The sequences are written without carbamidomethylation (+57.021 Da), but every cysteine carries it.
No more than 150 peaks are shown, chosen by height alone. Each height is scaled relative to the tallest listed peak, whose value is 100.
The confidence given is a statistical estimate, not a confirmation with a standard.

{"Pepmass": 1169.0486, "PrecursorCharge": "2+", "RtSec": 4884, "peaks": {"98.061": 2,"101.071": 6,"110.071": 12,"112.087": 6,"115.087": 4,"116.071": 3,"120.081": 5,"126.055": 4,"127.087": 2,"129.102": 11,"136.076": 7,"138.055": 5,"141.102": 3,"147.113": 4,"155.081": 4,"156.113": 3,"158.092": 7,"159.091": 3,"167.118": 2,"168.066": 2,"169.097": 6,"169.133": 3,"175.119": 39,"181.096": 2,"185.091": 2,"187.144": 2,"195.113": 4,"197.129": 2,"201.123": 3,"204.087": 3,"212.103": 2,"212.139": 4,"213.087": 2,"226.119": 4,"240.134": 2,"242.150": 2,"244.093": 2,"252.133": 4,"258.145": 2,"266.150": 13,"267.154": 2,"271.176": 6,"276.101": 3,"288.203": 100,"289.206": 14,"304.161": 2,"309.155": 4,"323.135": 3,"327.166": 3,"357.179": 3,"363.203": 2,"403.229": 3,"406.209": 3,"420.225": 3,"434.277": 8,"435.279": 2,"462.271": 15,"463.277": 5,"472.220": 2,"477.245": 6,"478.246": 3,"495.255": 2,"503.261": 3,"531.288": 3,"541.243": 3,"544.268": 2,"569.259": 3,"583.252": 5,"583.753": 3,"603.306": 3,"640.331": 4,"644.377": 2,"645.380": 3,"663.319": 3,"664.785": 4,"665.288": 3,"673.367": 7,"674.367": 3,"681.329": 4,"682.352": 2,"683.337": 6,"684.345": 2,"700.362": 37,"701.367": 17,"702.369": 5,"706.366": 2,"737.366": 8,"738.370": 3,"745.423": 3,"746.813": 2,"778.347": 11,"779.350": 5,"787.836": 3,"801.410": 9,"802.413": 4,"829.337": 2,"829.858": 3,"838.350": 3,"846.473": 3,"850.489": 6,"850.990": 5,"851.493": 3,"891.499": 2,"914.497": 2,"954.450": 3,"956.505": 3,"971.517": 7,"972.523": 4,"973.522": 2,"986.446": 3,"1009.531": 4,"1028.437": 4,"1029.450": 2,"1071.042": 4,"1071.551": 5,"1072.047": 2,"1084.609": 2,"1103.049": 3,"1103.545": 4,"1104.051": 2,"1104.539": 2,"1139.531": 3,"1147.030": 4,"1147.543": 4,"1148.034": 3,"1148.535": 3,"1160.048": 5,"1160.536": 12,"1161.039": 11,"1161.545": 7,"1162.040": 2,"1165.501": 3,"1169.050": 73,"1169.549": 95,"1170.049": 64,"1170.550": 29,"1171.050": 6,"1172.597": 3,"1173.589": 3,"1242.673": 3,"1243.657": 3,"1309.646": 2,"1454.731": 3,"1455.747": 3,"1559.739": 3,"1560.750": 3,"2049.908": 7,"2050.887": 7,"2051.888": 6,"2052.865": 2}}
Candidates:
* [Gln->pyro-Glu]-QGPGPSRDYSHYYTTIQDLR | very strong, 99%
PTMs: cyclisation to pyroglutamate on the N-terminus
Chemical formula: C103H149N29O34
Theoretical neutral mass: 2336.0822 Da
Error: +0.2 ppm
Share of listed intensity explained: 58%
Backbone bonds with an ion: 13 of 19
Species: Homo sapiens
Residues the ladder does not order: Q1-G4, P5-R7, Y9-S10
Identified fragments:
y2	288.203
precursor++ iso1	1169.549
precursor++	1169.050
precursor++ iso2	1170.049
y1	175.119
precursor++ iso3	1170.550
y2 iso1	289.206
H immonium	110.071
precursor-NH3++	1160.536
precursor-NH3++ iso1	1161.039
b8	778.347
b18	2049.908
precursor-NH3++ iso2	1161.545
Y immonium	136.076
y1-NH3	158.092
y2-NH3	271.176
R-NH3 immonium	112.087
Q immonium	101.071
b11++	583.252
b8 iso1	779.350
precursor-H2O++	1160.048
b12++	664.785
y8	1009.531
int PGP	252.133
int GPGP	309.155
b10	1028.437
int GP	155.081
b7	663.319
b11++ iso1	583.753
y7	846.473
y6	745.423
b12++ iso1	665.288
y9	1172.597
y12 iso1	1560.750
b14-H2O++	787.836
y3	403.229
b11	1165.501
y4	531.288
b4	323.135
int IQD	357.179
y12	1559.739
int IQ	242.150
int PS	185.091
y5	644.377
int QD	244.093
precursor-NH3++ iso3	1162.040
int GP-CO	127.087
y10	1309.646
int GPG	212.103

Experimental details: Derived from Homo sapiens. Proteins were subjected to digestion with trypsin. Fragmented using HCD.